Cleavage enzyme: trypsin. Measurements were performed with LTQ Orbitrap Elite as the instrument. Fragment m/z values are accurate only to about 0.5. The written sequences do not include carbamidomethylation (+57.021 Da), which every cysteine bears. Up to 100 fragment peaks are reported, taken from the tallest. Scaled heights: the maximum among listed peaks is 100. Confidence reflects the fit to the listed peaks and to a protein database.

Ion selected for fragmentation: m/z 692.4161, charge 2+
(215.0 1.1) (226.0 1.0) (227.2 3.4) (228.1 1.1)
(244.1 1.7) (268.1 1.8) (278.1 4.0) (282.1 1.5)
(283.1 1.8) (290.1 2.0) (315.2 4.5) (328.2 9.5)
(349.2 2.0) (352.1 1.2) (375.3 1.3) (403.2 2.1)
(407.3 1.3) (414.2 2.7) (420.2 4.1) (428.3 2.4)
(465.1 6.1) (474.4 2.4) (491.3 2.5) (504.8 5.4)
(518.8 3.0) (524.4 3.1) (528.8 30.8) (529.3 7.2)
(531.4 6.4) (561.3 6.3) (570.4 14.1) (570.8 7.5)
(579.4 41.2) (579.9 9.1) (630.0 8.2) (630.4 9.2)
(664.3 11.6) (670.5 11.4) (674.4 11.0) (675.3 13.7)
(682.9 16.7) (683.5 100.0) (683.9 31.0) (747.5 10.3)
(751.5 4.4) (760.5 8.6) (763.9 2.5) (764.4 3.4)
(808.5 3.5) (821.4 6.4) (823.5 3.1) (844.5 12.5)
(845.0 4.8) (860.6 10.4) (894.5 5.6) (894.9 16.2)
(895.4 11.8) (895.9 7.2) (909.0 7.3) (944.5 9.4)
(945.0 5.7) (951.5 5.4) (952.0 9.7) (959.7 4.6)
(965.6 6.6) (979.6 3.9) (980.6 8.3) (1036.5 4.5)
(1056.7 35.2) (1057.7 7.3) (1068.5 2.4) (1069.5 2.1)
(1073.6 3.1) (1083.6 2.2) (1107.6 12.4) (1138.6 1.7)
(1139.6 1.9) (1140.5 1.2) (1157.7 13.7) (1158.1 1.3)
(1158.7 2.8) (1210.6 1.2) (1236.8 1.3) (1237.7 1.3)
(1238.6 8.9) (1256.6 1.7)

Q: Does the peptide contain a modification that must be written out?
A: No reportable modification.

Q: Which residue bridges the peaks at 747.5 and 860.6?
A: Gap of 113.1 observed, consistent with residue mass 113.1 for leucine or isoleucine (L/I).

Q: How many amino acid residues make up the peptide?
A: Residue count: 13.

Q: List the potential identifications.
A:
1. ILTPVLADFPGLK 0.99

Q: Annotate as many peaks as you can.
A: y4 at 414.2, y5 at 561.3, y7 at 747.5, y8 at 860.6, y9 at 959.7, y10 at 1056.7, y10++ at 528.8, y11 at 1157.7, y11++ at 579.4, b2 at 227.2, b3 at 328.2, b5 at 524.4, b8 at 823.5, y11-H2O++ at 570.4, b4-H2O at 407.3, precursor-H2O++ at 683.5, y10 13C at 1057.7

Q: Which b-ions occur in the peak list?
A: b2, b3, b5 and b8.

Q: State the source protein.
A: Dihydroorotase (pyrC, A0A1E7YII2), residues 170 to 182.

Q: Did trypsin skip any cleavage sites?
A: There are none.